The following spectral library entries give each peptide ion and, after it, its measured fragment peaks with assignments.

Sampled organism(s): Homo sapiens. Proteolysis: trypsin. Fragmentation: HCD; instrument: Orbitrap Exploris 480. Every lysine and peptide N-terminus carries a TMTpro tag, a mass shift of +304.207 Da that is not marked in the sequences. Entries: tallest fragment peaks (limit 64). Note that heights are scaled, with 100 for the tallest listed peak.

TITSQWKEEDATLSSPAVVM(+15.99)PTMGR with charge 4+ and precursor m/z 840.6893
<peaks>
  110.071 (31)
  120.081 (27)
  136.076 (18)
  141.102 (31) (int(PA-CO))
  159.092 (72) (immonium W)
  166.086 (19)
  169.097 (66) (int(PA))
  175.119 (25) (y1)
  185.092 (11) (int(SP))
  187.144 (14)
  216.098 (13) (int(SQ))
  230.170 (28)
  233.180 (16)
  256.129 (15) (int(SPA))
  268.166 (33) (int(PAV))
  270.109 (11)
  272.172 (11)
  305.215 (50) (tag ion)
  345.211 (11)
  388.288 (44)
  406.262 (38) (b1)
  451.320 (32)
  461.305 (11)
  519.346 (56) (b2)
  537.774 (13) (y10²⁺)
  544.254 (14) (y5-NH3)
  559.266 (12)
  561.281 (93) (y5)
  562.352 (13) (int(KE))
  602.383 (12) (b3-H2O)
  619.388 (13) (int(WK))
  620.394 (50) (b3)
  644.318 (36) (y6-CH4SO)
  662.908 (16)
  689.416 (17) (b4-H2O)
  691.394 (10) (int(KEE))
  707.425 (27) (b4)
  708.317 (29) (y6)
  716.874 (10)
  727.438 (56) (b7²⁺)
  743.386 (49) (y7-CH4SO)
  791.959 (26) (b8²⁺)
  806.422 (18) (int(KEED))
  807.382 (37) (y7)
  817.473 (15) (b5-H2O)
  835.485 (73) (b5)
  842.454 (30) (y8-CH4SO)
  856.480 (15) (b9²⁺)
  906.451 (16) (y8)
  913.493 (27) (y9-CH4SO)
  913.993 (47) (b10²⁺)
  949.511 (21) (b11²⁺)
  977.489 (13) (y9)
  978.030 (10)
  991.030 (23) (b12-H2O²⁺)
  991.531 (34) (b12-NH3²⁺)
  992.497 (12)
  1000.034 (15) (b12²⁺)
  1010.545 (100) (y10-CH4SO)
  1021.562 (11) (b6)
  1074.542 (40) (y10)
  1097.576 (19) (y11-CH4SO)
  1184.609 (39) (y12-CH4SO)
  1248.605 (11) (y12)
</peaks>
Est. probability: 98%